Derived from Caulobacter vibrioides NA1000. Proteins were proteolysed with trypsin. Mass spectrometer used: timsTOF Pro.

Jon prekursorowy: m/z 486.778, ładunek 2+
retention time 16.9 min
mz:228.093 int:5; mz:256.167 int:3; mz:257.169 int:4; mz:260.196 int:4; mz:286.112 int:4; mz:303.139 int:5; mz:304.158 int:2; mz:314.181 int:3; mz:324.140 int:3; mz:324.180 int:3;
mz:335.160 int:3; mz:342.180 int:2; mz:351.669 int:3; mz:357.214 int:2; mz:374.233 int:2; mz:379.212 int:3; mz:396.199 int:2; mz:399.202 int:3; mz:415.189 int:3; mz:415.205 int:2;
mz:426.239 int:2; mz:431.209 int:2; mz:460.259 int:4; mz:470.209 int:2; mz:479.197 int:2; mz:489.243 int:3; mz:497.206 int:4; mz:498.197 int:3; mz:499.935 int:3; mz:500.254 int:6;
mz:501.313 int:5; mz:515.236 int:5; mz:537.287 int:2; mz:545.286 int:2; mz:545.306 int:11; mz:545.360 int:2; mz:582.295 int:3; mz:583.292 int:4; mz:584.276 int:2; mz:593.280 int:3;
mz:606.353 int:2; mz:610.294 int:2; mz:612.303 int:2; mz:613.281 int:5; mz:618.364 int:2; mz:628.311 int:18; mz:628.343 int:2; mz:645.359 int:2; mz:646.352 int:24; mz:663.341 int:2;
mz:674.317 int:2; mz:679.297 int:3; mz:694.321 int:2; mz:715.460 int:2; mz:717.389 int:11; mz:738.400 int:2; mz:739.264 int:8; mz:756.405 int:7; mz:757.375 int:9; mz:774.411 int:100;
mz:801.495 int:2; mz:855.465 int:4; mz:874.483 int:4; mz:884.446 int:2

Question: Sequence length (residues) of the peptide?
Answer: 10 residues.

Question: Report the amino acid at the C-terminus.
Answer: Lysine, symbol K.

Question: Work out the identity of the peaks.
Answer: 256.167 b3, 260.196 y2, 357.214 y3-NH3, 374.233 y3, 399.202 internal GNNL, 545.306 y5, 582.295 b7-NH3, 628.343 y6-H2O, 646.352 y6, 717.389 y7, 756.405 y8-H2O, 757.375 y8-NH3, 774.411 y8, 855.465 y9-H2O

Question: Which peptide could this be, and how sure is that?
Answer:
  VVGATGNNLK: 99%

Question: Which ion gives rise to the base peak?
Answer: Identity of m/z 774.411: y8 - the last 8 residues (GATGNNLK), charge 1+.